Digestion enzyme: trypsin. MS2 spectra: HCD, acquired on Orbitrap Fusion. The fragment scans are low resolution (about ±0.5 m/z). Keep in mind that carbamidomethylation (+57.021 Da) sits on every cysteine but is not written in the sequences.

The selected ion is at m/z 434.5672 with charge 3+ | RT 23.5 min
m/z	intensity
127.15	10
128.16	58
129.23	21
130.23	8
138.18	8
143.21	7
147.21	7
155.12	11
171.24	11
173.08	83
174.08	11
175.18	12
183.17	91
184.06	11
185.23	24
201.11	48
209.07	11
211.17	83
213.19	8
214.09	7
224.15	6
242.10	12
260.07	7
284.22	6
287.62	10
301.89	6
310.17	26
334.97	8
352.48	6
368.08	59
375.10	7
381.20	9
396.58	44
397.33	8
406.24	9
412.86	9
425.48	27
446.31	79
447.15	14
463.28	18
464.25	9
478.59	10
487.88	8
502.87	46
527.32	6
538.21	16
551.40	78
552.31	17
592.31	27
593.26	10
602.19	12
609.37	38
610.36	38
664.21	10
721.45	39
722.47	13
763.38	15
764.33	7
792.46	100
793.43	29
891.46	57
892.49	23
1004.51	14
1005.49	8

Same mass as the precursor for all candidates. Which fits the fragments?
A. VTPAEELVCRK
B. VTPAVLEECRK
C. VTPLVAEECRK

C - VTPLVAEECRK. The counts of b and y ions that match are 7 for A, 9 for B and 13 for C.

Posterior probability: 0.99
Peak labels:
| m/z | ion |
|---|---|
| 792.46 | y6 |
| 183.17 | b2-18 |
| 173.08 | a2 |
| 446.31 | y7^2 |
| 551.40 | y9^2 |
| 368.08 | y9^3 |
| 891.46 | y7 |
| 201.11 | b2 |
| 502.87 | y8^2 |
| 396.58 | y6^2 |
| 721.45 | y5 |
| 793.43 | y6+i |
| 592.31 | y4 |
| 892.49 | y7+i |
| 463.28 | y3 |
| 1004.51 | y8 |
| 722.47 | y5+i |
| 602.19 | y10^2 |
| 593.26 | y4+i |
| 1005.49 | y8+i |
| 147.21 | y1 |